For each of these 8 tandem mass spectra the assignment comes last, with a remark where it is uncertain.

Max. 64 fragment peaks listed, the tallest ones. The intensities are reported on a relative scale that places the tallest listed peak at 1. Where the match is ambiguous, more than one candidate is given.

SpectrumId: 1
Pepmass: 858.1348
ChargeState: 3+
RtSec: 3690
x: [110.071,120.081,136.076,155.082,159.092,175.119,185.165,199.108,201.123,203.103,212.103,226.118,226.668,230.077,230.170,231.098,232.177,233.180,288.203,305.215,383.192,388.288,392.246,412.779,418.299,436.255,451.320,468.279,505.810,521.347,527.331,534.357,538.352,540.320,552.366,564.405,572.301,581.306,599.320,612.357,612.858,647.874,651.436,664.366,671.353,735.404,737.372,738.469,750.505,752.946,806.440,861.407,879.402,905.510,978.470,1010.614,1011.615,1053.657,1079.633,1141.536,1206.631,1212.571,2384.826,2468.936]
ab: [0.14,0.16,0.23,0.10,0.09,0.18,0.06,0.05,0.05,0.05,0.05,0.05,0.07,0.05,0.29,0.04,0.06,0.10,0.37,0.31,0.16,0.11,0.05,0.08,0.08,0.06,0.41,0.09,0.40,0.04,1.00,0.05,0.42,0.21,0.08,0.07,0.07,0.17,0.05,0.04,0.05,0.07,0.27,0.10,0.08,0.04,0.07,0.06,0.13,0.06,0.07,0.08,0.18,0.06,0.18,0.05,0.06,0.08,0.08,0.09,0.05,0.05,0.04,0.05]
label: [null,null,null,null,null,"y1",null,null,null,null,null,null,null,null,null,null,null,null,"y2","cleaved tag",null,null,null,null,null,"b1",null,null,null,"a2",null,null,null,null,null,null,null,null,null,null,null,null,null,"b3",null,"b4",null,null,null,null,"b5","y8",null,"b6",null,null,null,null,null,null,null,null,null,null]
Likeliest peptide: [TMTpro]-MLDAAVIK[TMTpro]MEGGTENDLR picked at isotope +1 (90%)
Bond coverage: 8 of 17

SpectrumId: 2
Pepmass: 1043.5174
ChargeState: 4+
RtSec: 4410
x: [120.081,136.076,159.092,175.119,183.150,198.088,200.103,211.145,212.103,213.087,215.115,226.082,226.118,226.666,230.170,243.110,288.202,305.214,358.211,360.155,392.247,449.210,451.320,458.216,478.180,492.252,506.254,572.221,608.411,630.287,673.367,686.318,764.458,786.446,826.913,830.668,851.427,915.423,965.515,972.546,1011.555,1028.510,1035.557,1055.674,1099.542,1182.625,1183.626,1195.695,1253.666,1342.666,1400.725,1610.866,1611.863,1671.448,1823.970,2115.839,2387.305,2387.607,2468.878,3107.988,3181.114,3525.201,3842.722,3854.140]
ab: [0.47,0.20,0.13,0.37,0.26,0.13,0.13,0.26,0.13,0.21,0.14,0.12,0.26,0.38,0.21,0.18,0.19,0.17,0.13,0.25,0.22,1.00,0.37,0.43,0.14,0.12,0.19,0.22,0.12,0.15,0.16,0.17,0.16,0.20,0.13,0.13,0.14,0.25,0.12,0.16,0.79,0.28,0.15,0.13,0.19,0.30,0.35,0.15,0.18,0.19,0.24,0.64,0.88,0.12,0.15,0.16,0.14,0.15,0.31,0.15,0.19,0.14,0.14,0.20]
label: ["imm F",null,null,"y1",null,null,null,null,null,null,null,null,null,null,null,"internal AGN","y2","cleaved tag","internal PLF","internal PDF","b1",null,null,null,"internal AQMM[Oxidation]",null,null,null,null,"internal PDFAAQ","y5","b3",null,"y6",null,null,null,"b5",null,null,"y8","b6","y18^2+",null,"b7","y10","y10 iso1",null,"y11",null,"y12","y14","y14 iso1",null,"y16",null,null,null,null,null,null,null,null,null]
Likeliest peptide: [TMTpro]-SMM[Dioxidation]QTLAQNPDFAAQMM[Oxidation]VNVPLFAGNPQLQEQLR (20%); alternatively [TMTpro]-SM[Dioxidation]MQTLAQNPDFAAQMM[Oxidation]VNVPLFAGNPQLQEQLR (10%); alternatively [TMTpro]-SM[Dioxidation]MQTLAQNPDFAAQM[Oxidation]MVNVPLFAGNPQLQEQLR (10%); alternatively something unlisted (60%)
Too few site-determining ions to place the modification firmly.

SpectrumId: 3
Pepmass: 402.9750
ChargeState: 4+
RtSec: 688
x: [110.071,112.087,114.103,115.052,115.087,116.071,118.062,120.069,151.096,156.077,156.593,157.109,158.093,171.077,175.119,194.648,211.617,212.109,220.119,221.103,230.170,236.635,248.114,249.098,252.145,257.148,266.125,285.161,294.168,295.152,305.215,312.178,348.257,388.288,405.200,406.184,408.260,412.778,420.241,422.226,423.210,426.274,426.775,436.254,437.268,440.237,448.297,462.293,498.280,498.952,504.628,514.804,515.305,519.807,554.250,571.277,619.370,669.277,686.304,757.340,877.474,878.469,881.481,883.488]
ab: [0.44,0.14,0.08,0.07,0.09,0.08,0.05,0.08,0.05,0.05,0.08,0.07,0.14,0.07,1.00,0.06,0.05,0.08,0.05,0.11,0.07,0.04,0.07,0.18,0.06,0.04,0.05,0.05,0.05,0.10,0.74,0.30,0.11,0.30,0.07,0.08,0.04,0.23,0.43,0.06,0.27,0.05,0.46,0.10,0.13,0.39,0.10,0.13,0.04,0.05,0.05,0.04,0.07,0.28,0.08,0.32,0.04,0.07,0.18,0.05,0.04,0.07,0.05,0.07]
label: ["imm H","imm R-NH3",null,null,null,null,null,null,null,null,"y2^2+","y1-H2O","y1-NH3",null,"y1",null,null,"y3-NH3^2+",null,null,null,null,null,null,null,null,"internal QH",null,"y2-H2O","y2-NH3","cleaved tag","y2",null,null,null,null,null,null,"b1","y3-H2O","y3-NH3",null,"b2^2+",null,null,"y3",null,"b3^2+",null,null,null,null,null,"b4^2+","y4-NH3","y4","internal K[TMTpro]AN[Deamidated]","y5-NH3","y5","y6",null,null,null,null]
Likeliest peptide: [TMTpro]-DK[TMTpro]AN[Deamidated]MQHR (99%)
Bond coverage: 7 of 7

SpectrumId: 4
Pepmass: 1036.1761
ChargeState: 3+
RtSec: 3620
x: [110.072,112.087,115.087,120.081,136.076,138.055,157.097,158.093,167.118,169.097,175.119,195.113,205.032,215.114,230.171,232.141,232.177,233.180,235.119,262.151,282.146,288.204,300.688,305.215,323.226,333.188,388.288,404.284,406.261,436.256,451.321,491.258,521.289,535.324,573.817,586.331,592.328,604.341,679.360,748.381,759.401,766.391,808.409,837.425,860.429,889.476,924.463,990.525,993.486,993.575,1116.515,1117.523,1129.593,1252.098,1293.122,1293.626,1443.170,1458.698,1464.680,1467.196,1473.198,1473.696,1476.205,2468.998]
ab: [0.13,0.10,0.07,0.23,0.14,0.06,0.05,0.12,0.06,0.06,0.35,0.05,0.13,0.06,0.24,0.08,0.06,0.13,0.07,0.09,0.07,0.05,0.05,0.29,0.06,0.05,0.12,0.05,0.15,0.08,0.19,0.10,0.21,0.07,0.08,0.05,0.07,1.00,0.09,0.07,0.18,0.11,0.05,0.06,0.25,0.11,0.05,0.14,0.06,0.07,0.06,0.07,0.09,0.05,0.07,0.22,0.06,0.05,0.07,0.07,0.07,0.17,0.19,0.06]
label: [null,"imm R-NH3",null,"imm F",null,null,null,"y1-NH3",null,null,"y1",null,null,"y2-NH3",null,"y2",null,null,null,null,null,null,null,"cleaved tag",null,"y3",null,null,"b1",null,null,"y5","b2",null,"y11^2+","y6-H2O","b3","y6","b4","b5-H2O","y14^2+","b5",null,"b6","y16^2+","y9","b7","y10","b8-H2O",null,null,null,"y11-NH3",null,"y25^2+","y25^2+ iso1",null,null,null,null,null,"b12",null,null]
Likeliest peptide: [TMTpro]-TDASSASSFLDSDELERTGIDLGTTGR picked at isotope +1 (99%)
Bond coverage: 18 of 26

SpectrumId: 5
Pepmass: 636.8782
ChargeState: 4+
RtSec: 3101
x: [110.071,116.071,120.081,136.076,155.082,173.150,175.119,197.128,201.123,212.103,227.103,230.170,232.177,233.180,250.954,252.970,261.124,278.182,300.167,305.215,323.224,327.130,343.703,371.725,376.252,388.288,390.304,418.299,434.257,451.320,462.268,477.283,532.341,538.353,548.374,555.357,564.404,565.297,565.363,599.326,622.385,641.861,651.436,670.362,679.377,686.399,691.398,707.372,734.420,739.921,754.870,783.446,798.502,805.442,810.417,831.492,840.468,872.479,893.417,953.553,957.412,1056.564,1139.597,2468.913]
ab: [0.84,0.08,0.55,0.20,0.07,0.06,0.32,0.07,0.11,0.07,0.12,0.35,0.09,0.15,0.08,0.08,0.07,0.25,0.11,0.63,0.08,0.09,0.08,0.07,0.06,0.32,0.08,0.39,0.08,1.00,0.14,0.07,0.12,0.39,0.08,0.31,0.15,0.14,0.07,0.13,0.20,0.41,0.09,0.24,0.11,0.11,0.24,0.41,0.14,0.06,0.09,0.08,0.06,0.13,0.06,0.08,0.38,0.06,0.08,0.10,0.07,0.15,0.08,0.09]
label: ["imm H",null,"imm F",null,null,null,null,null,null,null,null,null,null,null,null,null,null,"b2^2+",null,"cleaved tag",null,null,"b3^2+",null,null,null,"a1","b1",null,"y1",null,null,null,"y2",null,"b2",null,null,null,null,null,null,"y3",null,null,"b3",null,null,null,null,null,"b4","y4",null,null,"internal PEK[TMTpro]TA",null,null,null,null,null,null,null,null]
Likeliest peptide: [TMTpro]-IHMPEK[TMTpro]TAVEFLSK[TMTpro] picked at isotope +2 (99%)
Bond coverage: 8 of 13

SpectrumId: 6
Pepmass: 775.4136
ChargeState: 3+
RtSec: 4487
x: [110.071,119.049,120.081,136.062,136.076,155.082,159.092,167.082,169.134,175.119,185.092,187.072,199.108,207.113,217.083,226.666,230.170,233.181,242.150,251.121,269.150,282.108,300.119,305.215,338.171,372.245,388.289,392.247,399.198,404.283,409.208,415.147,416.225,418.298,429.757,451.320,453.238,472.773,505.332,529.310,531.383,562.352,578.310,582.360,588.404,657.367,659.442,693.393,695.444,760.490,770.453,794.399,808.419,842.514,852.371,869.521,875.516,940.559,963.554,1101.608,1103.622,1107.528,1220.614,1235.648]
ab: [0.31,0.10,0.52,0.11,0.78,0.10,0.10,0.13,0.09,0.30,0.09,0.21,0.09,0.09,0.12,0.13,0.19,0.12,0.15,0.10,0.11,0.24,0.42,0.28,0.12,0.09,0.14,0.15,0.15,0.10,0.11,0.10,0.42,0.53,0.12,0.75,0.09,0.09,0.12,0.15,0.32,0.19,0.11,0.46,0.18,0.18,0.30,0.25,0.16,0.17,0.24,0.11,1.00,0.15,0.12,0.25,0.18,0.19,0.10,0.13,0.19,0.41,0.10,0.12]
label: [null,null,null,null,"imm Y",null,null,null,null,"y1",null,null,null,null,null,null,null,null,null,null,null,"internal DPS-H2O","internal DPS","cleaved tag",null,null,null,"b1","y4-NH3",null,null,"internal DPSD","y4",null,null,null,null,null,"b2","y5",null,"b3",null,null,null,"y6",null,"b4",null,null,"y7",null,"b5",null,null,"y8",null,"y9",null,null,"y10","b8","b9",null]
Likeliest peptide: [TMTpro]-SIGMDPSDIYAVIQIPGSR picked at isotope +1 (99%)
Bond coverage: 14 of 18

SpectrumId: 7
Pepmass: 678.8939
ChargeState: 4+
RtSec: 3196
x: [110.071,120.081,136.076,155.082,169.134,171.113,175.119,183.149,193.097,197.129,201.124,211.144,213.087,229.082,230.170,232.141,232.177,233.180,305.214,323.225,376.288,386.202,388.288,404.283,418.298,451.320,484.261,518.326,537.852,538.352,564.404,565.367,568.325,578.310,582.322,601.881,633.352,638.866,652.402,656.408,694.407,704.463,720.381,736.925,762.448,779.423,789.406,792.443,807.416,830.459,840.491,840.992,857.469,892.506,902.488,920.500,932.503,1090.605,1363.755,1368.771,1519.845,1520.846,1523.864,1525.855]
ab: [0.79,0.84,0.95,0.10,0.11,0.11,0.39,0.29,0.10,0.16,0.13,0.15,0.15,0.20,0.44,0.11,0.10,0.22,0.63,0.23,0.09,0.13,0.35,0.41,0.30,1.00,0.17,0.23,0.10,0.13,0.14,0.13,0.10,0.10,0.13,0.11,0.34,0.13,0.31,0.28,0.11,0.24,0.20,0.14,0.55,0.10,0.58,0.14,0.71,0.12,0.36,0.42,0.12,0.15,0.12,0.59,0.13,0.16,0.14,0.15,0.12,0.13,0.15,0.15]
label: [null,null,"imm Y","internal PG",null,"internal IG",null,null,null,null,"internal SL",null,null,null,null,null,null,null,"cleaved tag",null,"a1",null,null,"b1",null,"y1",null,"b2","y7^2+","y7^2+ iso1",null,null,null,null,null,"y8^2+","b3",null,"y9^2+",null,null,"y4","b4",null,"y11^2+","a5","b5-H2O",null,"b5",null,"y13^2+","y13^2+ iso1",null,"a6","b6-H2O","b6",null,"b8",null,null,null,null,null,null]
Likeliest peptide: [TMTpro]-VNN[Deamidated]SSLIGVGYTQTLRPGVK[TMTpro] (95%)
Bond coverage: 14 of 19

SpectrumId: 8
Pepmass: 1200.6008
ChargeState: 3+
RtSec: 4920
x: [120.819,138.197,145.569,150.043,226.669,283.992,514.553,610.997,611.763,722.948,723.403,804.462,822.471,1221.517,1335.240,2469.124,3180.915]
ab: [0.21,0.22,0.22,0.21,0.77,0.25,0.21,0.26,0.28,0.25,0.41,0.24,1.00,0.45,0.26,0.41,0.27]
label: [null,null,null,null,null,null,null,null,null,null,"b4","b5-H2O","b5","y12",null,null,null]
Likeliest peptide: [TMTpro]-TICTVPLIDVIN[Deamidated]GNTYEIIPQGGGDEDGYAR picked at isotope +1 (45%); alternatively [TMTpro]-TICTVPLIDVINGN[Deamidated]TYEIIPQGGGDEDGYAR picked at isotope +1 (5%); alternatively [TMTpro]-TICTVPLIDVINGNTYEIIPQGGGDEDGYAR picked at isotope +2 (5%); alternatively something unlisted (45%)
Deamidation and a 13C precursor both add about 1 Da.

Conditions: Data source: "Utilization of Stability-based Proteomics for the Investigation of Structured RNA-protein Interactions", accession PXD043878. Source organism: Homo sapiens. Conditions of this sample: strain: LNCaP; material: nuclear lysate. Enzymatic digestion was performed using trypsin. These are HCD spectra acquired on Orbitrap Exploris 480.